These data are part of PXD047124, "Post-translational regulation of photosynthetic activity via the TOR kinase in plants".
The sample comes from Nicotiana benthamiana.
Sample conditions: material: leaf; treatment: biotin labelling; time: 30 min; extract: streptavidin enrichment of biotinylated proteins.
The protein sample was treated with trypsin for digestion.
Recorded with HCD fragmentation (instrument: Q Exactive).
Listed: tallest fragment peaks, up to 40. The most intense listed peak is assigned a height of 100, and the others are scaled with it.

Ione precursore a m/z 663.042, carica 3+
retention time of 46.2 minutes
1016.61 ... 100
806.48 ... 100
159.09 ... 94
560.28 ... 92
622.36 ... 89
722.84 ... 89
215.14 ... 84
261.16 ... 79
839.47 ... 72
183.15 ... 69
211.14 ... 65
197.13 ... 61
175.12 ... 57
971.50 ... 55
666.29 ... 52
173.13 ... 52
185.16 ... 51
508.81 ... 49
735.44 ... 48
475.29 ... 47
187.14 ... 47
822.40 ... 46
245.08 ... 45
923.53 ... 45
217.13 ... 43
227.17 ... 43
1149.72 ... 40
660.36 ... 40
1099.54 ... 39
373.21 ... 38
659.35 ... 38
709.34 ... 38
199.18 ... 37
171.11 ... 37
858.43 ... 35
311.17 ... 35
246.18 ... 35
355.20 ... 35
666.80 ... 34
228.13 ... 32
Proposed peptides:
1. ITGTLIDEQPLAIFTINK (0.90)
Formula: C91H151N21O28
Monoisotopic mass: 1986.1037 Da
Intensity explained: 38%
Cleavages seen: 8 of 17
Precursor neutral mass: 1986.104 Da
Marked peaks:
1016.61 ... 100 (y9)
806.48 ... 100 (y7)
159.09 ... 94 (unassigned)
560.28 ... 92 (unassigned)
622.36 ... 89 (y5)
722.84 ... 89 (unassigned)
215.14 ... 84 (b2)
261.16 ... 79 (y2)
839.47 ... 72 (unassigned)
183.15 ... 69 (unassigned)
211.14 ... 65 (unassigned)
197.13 ... 61 (b2-H2O)
175.12 ... 57 (unassigned)
971.50 ... 55 (b9)
666.29 ... 52 (unassigned)
173.13 ... 52 (unassigned)
185.16 ... 51 (unassigned)
508.81 ... 49 (y9^2)
735.44 ... 48 (y6)
475.29 ... 47 (y4)
187.14 ... 47 (a2)
822.40 ... 46 (unassigned)
245.08 ... 45 (unassigned)
923.53 ... 45 (unassigned)
217.13 ... 43 (unassigned)
227.17 ... 43 (unassigned)
1149.72 ... 40 (unassigned)
660.36 ... 40 (unassigned)
1099.54 ... 39 (unassigned)
373.21 ... 38 (b4)
659.35 ... 38 (unassigned)
709.34 ... 38 (unassigned)
199.18 ... 37 (unassigned)
171.11 ... 37 (unassigned)
858.43 ... 35 (unassigned)
311.17 ... 35 (unassigned)
246.18 ... 35 (unassigned)
355.20 ... 35 (b4-H2O)
666.80 ... 34 (unassigned)
228.13 ... 32 (unassigned)